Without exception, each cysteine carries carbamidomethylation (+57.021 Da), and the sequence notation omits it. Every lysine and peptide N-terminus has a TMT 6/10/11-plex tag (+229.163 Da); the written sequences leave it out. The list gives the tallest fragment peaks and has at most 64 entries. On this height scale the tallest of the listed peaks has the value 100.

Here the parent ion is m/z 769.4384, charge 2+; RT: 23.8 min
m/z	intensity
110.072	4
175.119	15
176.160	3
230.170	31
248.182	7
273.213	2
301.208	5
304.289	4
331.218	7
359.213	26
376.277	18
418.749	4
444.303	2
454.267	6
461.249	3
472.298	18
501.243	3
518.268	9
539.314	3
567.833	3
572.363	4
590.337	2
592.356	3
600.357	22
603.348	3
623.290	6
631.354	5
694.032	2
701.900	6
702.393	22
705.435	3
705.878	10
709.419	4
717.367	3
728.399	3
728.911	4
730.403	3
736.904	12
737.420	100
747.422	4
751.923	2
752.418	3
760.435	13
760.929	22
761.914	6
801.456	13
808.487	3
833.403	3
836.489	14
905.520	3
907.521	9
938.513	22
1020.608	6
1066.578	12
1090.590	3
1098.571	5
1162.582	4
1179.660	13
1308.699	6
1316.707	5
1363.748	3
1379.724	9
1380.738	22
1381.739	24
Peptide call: ELQHVALGGAGTR (0.99)
Chemical formula: C63[13C]4H113N20[15N]O20
Theoretical neutral mass: 1536.8575 Da
Bond coverage: 11 of 12
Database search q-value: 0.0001
Species: Rattus norvegicus
Neutral mass: 1536.862 Da
Stretches of unproven order: G11-T12
Peaks accounted for:
y1 +R 175.119
y5 461.249
y6 +G 518.268
y7 +L 631.354
y8 +A 702.393
y9 +V 801.456
y10 +H 938.513
y11 +Q 1066.578
y12 +L 1179.660
y12^2 590.337
b1 +E 359.213
b2 +L 472.298
b3 +Q 600.357
b4 +H 737.420
b5 +V 836.489
b6 +A 907.521
b6^2 454.267
b7 +L 1020.608
b8^2 +G 539.314
b9^2 +G 567.833
b10^2 +A 603.348
b12 +GT 1363.748
y6-NH3 501.243
a1 331.218
a2 444.303
a3 572.363
a4 709.419
a5 808.487
p-H2O^2 760.435
p-NH3^2 760.929
Imm-H 110.072
intact tag 230.170

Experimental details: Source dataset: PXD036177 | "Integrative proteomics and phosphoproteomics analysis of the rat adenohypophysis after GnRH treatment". Sample organism: Rattus norvegicus. Conditions of this sample: material: adenohypophysis; multiplexed conditions: negative control and GnRH (gonadorelin) treated. Proteolysis was carried out with trypsin. Measured on Q Exactive HF (HCD).